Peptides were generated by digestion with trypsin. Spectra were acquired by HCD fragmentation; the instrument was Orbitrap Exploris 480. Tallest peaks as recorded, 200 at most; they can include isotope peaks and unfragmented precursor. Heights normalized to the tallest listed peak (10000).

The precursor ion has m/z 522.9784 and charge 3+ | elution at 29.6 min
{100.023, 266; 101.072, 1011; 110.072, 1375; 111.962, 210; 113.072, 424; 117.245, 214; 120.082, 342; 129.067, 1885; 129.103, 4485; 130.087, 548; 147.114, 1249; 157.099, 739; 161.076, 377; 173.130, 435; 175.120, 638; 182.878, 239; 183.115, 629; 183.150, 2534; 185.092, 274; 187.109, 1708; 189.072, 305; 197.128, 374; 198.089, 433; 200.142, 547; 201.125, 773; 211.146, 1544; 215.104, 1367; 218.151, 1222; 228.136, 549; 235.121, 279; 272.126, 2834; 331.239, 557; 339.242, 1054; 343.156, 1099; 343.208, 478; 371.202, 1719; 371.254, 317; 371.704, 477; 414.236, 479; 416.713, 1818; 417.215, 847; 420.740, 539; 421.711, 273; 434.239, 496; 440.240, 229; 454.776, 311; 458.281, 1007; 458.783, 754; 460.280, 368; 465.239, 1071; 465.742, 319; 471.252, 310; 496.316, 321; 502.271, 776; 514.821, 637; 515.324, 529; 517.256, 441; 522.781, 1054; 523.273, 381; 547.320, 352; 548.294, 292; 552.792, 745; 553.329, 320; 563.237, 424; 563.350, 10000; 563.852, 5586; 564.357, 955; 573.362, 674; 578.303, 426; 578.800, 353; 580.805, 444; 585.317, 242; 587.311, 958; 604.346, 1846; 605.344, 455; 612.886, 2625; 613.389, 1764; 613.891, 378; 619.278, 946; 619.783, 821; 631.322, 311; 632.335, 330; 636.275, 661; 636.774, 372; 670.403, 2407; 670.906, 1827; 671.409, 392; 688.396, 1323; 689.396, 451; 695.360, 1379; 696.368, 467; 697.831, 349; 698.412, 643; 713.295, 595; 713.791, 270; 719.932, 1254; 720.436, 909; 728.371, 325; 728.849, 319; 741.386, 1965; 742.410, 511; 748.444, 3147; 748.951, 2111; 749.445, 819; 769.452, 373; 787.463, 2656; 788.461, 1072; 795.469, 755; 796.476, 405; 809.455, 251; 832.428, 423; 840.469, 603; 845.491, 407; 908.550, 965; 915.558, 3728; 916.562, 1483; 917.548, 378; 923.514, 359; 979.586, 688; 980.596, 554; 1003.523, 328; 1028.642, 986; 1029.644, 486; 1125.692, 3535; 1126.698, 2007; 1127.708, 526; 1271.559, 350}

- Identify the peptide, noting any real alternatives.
  #1 AGVDVPIKVDLELAK (confidence 99%)

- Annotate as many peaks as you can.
  101.072  a2
129.067  b2
129.103  y1-H2O
130.087  y1-NH3
147.114  y1
157.099  int GV
183.150  int PI-CO
187.109  int VD-CO
197.128  int VP
200.142  a3
201.125  y2-NH3
211.146  int PI
215.104  int VD
218.151  y2
228.136  b3
272.126  int GVD
331.239  y3
339.242  int PIK
343.156  b4
458.281  y8++
458.783  y8++ M+1
460.280  y4
471.252  int DLEL
514.821  y9++
515.324  y9++ M+1
563.350  y10++
563.852  y10++ M+1
564.357  y10++ M+2
573.362  y5
612.886  y11++
613.389  y11++ M+1
613.891  y11++ M+2
670.403  y12++
670.906  y12++ M+1
671.409  y12++ M+2
688.396  y6
689.396  y6 M+1
719.932  y13++
720.436  y13++ M+1
748.444  y14++
748.951  y14++ M+1
769.452  y7-H2O
787.463  y7
788.461  y7 M+1
915.558  y8
916.562  y8 M+1
1028.642  y9
1029.644  y9 M+1
1125.692  y10
1126.698  y10 M+1
1127.708  y10 M+2

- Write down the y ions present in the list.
  y1, y2, y3, y4, y5, y6, y7, y8, y9, y10, y11, y12, y13 and y14.

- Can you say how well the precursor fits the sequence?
  Calculated m/z: 522.9749; error: +6.7 ppm.